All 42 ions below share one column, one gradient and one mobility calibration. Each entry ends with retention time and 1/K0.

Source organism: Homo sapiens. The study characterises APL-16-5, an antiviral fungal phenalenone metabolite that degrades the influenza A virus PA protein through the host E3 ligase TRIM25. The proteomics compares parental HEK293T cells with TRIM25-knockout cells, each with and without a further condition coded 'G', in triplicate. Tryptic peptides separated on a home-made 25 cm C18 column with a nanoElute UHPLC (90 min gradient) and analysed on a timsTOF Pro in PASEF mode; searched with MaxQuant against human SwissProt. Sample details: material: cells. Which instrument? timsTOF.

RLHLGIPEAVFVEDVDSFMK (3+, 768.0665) RT 81.8 min; 1/K0 = 0.950
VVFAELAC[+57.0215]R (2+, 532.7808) RT 45.3 min; 1/K0 = 0.863
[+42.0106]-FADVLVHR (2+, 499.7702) RT 35.1 min; 1/K0 = 0.861
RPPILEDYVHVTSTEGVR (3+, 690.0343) RT 46.6 min; 1/K0 = 0.956
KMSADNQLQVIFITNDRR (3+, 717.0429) RT 49.7 min; 1/K0 = 0.982
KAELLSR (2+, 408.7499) RT 10.0 min; 1/K0 = 0.783
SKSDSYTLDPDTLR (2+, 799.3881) RT 33.0 min; 1/K0 = 1.065
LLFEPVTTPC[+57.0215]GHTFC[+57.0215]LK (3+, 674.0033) RT 64.5 min; 1/K0 = 0.867
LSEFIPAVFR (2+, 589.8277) RT 72.3 min; 1/K0 = 0.890
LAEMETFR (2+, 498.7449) RT 32.2 min; 1/K0 = 0.845
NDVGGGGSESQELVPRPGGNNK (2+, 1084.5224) RT 22.4 min; 1/K0 = 1.189
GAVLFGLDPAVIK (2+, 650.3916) RT 77.1 min; 1/K0 = 0.955
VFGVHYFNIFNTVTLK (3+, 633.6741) RT 80.3 min; 1/K0 = 0.881
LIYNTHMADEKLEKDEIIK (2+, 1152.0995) RT 37.5 min; 1/K0 = 1.314
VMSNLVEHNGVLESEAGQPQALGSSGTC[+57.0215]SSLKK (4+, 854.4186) RT 44.5 min; 1/K0 = 1.099
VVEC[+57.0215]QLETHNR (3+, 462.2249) RT 10.1 min; 1/K0 = 0.763
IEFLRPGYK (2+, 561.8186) RT 34.5 min; 1/K0 = 0.883
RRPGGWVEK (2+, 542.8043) RT 7.6 min; 1/K0 = 0.868
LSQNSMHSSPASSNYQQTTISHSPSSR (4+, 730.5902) RT 16.6 min; 1/K0 = 0.971
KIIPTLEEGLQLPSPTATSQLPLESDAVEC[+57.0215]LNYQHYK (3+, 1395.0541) RT 78.2 min; 1/K0 = 1.184
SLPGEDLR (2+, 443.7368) RT 22.6 min; 1/K0 = 0.832
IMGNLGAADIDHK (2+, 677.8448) RT 29.7 min; 1/K0 = 1.019
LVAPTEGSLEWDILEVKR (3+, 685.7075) RT 72.2 min; 1/K0 = 0.910
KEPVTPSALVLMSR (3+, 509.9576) RT 49.9 min; 1/K0 = 0.864
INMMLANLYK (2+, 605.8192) RT 62.1 min; 1/K0 = 0.931
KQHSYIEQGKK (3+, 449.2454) RT 6.2 min; 1/K0 = 0.759
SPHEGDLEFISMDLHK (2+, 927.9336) RT 50.5 min; 1/K0 = 1.189
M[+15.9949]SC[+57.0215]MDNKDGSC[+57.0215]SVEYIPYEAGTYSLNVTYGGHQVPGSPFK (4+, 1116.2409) RT 67.8 min; 1/K0 = 1.129
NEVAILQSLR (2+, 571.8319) RT 53.9 min; 1/K0 = 0.915
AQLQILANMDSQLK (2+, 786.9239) RT 64.4 min; 1/K0 = 1.064
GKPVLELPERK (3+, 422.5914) RT 21.5 min; 1/K0 = 0.763
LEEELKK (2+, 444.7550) RT 8.3 min; 1/K0 = 0.793
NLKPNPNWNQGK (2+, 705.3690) RT 15.8 min; 1/K0 = 0.985
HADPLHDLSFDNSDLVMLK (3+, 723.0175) RT 68.3 min; 1/K0 = 0.922
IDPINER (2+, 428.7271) RT 16.7 min; 1/K0 = 0.770
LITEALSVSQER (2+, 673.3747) RT 41.3 min; 1/K0 = 0.979
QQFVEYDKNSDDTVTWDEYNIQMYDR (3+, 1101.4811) RT 62.9 min; 1/K0 = 1.023
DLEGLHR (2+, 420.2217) RT 14.1 min; 1/K0 = 0.785
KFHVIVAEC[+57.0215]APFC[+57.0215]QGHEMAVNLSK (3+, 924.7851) RT 49.5 min; 1/K0 = 1.033
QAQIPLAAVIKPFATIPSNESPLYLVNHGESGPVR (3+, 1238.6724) RT 83.0 min; 1/K0 = 1.229
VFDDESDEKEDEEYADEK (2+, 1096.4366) RT 21.9 min; 1/K0 = 1.189
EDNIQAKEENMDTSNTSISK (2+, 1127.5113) RT 19.1 min; 1/K0 = 1.216